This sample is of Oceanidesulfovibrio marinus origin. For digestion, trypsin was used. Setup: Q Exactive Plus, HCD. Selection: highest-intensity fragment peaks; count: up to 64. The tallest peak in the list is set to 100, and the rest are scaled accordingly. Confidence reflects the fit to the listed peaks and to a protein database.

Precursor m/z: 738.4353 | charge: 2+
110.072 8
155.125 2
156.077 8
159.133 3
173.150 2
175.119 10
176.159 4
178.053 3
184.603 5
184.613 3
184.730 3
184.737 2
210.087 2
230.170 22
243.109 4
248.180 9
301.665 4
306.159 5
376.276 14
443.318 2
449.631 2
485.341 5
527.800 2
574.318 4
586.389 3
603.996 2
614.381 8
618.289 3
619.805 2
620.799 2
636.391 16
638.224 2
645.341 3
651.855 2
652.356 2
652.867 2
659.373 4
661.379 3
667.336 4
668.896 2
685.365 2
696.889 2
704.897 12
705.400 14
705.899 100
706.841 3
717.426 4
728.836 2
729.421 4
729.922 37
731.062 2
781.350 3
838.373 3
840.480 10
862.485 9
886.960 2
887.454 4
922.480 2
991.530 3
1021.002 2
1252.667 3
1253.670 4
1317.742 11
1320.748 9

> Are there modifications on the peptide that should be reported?
Yes. To report: a TMT 6/10/11-plex tag on the N-terminus and a TMT 6/10/11-plex tag on K8.

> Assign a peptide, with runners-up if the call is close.
[TMT6plex]-VREPEPYK[TMT6plex]
How sure: high, 95%

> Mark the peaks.
376.276 [y(1)] | 636.391 [y(3)] | 862.485 [y(5)] | 991.530 [y(6)] | 574.318 [y(7) 2+] | 485.341 [b(2)] | 614.381 [b(3)] | 840.480 [b(5)] | 586.389 [a(3)] | 729.922 [prec-NH3 2+] | 230.170 [tag ion]

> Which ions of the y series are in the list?
y1, y3, y5, y6 and y7.

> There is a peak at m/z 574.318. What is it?
m/z 574.318 = y(7) 2+; the last 7 residues (REPEPYK), charge 2+.

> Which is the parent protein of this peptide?
Large ribosomal subunit protein uL6 (rplF, A0A6P1ZCN2), residues 150 to 157.